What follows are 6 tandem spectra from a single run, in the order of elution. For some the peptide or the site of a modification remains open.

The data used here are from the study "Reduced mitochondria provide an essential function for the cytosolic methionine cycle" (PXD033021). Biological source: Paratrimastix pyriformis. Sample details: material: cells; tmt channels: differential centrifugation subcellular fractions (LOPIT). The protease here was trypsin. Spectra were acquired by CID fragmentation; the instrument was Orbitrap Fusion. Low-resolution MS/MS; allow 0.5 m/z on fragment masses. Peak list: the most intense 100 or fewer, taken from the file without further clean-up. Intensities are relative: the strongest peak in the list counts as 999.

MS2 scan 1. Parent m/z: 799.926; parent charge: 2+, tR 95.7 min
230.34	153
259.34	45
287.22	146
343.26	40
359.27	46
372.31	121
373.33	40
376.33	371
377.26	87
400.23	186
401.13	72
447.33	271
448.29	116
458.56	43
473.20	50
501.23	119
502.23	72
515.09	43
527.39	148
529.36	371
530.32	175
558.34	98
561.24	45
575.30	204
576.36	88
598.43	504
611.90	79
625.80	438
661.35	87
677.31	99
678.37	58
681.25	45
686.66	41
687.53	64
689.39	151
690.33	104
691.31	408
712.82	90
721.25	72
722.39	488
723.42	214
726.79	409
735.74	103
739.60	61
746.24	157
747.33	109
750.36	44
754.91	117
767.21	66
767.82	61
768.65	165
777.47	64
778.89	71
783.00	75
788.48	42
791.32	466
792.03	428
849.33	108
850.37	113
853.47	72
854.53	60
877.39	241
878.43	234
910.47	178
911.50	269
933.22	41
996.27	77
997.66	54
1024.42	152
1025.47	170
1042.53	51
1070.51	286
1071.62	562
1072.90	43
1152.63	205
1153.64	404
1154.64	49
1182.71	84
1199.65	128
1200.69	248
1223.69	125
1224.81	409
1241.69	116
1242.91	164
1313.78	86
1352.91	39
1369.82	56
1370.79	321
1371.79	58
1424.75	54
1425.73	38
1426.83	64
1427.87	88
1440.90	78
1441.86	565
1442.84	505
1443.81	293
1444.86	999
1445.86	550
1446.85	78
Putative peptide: (+229.16)-GLEC(+57.02)GMFQAK(+229.16) (prob. 0.99)
Explained intensity: 31%
Cleavages seen: 9 of 9
Species: Paratrimastix pyriformis
Peaks accounted for:
722.39 → y4
791.32 → precursor-H2O^2
376.33 → y1
529.36 → b3
1070.51 → y7
447.33 → y2
877.39 → b6
723.42 → y4 13C
1152.63 → b8
575.30 → y3
400.23 → b2
910.47 → y6
530.32 → b3 13C
746.24 → b5
1024.42 → b7
689.39 → b4
287.22 → b1
1199.65 → y8
1223.69 → b9
372.31 → a2
501.23 → a3
558.34 → y3-NH3
576.36 → y3 13C
377.26 → y1 13C
661.35 → a4
853.47 → y5
401.13 → b2 13C
359.27 → y1-NH3
259.34 → a1

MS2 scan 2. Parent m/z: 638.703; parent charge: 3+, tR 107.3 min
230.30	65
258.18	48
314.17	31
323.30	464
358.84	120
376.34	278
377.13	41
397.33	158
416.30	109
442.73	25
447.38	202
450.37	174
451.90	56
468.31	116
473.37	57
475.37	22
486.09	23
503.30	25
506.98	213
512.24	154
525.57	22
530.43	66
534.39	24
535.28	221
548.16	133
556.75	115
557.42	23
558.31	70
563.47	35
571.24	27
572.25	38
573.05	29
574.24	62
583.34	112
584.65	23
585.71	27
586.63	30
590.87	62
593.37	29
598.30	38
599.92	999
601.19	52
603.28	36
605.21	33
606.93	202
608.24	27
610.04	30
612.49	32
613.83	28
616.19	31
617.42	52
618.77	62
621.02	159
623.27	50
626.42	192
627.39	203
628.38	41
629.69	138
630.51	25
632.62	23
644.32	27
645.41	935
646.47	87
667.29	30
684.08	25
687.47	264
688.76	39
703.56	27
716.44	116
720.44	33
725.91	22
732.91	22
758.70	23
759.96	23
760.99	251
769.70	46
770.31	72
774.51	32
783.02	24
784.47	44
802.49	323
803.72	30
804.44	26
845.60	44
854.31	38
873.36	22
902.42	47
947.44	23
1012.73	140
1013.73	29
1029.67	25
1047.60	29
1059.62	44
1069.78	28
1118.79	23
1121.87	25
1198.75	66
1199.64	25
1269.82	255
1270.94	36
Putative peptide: (+229.16)-SVSAIDPLGEAPTAK(+229.16) (prob. 0.99)
Explained intensity: 63%
Cleavages seen: 11 of 14
Species: Paratrimastix pyriformis
Peaks accounted for:
599.92 → b10^2
645.41 → y4
323.30 → y4^2
802.49 → b6
376.34 → y1
687.47 → b5
1269.82 → b11
760.99 → b14-H2O^2
535.28 → b9^2
506.98 → b8^2
447.38 → y2
626.42 → b11-H2O^2
450.37 → b7^2
1012.73 → b8
358.84 → y5^2
716.44 → y5
556.75 → y9^2
416.30 → b2
646.47 → y4 13C
530.43 → y3-H2O
1198.75 → b10
451.90 → y7^2
845.60 → y6
784.47 → b6-H2O
1270.94 → b11 13C
1013.73 → b8 13C
1069.78 → b9
1199.64 → b10 13C
503.30 → b3
475.37 → a3

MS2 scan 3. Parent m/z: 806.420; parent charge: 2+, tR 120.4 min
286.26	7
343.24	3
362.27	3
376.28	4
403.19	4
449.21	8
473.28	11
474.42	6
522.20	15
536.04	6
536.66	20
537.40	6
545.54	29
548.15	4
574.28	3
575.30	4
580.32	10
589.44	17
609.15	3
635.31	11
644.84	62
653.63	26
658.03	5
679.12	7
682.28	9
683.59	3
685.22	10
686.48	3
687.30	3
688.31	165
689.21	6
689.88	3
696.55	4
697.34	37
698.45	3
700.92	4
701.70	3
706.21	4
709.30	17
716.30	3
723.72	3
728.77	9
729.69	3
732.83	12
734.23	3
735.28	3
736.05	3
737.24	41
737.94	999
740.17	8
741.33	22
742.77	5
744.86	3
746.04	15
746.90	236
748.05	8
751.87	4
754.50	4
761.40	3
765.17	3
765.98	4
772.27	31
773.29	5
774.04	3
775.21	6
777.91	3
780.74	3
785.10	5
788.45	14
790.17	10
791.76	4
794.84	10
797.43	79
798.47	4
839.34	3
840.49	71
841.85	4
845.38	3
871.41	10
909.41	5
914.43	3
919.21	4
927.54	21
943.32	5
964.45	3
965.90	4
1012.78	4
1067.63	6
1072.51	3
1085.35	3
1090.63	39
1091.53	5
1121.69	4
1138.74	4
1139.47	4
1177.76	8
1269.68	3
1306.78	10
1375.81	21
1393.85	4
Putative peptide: (+229.16)-ISDPVVSYSESVT (prob. 0.90)
Explained intensity: 22%
Cleavages seen: 5 of 12
Peaks accounted for:
746.90 → b12^2
797.43 → precursor-H2O^2
840.49 → b6
1090.63 → b8
772.27 → y7
741.33 → b5
927.54 → b7
1375.81 → b11-H2O
1091.53 → b8 13C
773.29 → y7 13C

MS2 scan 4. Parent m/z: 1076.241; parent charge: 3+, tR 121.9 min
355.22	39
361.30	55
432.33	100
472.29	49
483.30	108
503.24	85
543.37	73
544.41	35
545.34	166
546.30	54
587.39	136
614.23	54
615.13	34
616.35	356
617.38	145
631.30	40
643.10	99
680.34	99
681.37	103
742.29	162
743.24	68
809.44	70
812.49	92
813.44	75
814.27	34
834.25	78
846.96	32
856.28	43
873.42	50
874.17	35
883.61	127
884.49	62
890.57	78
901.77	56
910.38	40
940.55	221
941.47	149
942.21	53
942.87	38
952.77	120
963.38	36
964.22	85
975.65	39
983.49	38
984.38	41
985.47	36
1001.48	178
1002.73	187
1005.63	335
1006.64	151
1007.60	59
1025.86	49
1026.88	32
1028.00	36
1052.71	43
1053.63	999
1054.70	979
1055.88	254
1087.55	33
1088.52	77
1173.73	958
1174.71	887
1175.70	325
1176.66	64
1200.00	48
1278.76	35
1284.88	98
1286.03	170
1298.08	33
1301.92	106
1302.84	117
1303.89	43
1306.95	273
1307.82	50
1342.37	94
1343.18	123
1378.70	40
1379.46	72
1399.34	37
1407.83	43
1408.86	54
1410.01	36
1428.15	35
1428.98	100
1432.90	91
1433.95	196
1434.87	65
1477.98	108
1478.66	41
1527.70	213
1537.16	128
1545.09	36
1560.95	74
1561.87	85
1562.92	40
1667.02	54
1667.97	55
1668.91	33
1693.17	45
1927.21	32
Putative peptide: (+229.16)-MAIAPVAGIPQQ(+0.98)QMQMQPAPVEHAVVVR (prob. 0.75) or (+229.16)-MAIAPVAGIPQ(+0.98)QQMQMQPAPVEHAVVVR (prob. 0.10) or (+229.16)-MAIAPVAGIPQQQMQ(+0.98)MQPAPVEHAVVVR (prob. 0.05)
The fragments leave the site open.
Species: Paratrimastix pyriformis
Peaks accounted for for the leading candidate:
1053.63 → b9
1173.73 → y11
1174.71 → y11 13C
616.35 → b4
1005.63 → y9
940.55 → b8
1433.95 → y27^2
545.34 → b3
1006.64 → y9 13C
941.47 → b8 13C
617.38 → b4 13C
587.39 → y11^2
883.61 → b7
1343.18 → b23^2
1301.92 → y12
432.33 → b2
680.34 → y6
812.49 → b6
1432.90 → y13
503.24 → y9^2
1561.87 → y14 13C
890.57 → y8-H2O
1560.95 → y14
543.37 → y5
809.44 → y7
884.49 → b7 13C
361.30 → b1
1667.97 → b14 13C
1667.02 → b14
546.30 → b3 13C
472.29 → y4
1407.83 → b12
910.38 → y16^2
355.22 → y3-H2O
544.41 → y5 13C
1278.76 → b11
1087.55 → y19^2

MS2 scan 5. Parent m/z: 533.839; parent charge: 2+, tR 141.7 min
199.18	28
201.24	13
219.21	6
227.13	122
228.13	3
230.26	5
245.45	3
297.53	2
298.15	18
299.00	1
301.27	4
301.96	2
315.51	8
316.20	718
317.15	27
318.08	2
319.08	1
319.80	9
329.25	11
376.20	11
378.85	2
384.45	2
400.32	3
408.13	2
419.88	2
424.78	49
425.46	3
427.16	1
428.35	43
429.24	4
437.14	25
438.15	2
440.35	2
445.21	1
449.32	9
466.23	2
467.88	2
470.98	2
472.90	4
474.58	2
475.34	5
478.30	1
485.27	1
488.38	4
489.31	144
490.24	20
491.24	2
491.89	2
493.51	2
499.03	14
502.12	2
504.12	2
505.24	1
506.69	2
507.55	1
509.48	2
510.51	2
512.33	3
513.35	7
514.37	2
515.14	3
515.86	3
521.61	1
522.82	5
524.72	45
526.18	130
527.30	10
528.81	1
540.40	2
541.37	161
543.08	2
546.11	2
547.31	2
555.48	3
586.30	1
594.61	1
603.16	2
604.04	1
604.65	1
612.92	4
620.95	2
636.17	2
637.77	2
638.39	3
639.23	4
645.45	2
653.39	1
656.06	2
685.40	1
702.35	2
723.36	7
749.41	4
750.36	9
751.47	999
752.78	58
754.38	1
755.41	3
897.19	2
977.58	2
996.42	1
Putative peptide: (+229.16)-VVIPLPEA (prob. 0.99)
Explained intensity: 74%
Cleavages seen: 3 of 7
Species: Paratrimastix pyriformis
Peaks accounted for:
751.47 → b5
316.20 → y3
541.37 → b3
526.18 → y5
524.72 → precursor-H2O^2
428.35 → b2
527.30 → y5 13C
429.24 → b2 13C

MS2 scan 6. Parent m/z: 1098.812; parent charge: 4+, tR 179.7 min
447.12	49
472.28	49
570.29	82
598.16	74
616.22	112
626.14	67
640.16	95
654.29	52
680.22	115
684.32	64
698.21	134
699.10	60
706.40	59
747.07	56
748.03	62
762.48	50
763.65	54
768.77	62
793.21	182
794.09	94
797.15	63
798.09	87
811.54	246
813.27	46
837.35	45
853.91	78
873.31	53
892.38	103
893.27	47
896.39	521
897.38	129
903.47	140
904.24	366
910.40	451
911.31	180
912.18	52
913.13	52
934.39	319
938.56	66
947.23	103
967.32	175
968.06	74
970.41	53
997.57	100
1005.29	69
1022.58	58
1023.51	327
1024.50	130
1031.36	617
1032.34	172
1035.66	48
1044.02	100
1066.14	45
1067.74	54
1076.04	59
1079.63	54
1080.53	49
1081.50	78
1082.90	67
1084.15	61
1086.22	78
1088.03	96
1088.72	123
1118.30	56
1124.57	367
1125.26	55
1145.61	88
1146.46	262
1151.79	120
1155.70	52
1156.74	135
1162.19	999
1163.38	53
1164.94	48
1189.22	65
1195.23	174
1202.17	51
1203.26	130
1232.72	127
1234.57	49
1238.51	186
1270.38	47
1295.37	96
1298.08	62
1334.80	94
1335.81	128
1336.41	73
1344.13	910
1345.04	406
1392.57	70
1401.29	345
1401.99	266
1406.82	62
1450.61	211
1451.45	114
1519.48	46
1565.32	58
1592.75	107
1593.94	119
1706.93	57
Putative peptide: (+229.16)-TDC(+47.98)TLVIGANDIVNPDALDNPASPIANMPVIHAWEAK(+229.16) (prob. 0.85)
Explained intensity: 44%
Cleavages seen: 17 of 36
Species: Paratrimastix pyriformis
Peaks accounted for:
1344.13 → y23^2
1031.36 → y17^2
896.39 → y23^3
910.40 → b6
1023.51 → b7
934.39 → y24^3
811.54 → b5
1450.61 → y25^2
793.21 → b5-H2O
911.31 → b6 13C
967.32 → y25^3
903.47 → y14^2
698.21 → b4
1024.50 → b7 13C
1151.79 → b9
1593.94 → b13 13C
680.22 → b4-H2O
1592.75 → b13
947.23 → y15^2
892.38 → b6-H2O
1088.03 → y18^2
1295.37 → y22^2
1334.80 → y23-H2O^2
794.09 → b5-H2O 13C
1145.61 → y19^2
699.10 → b4 13C
1706.93 → b14
970.41 → y6
1202.17 → y20^2
762.48 → y4
893.27 → b6-H2O 13C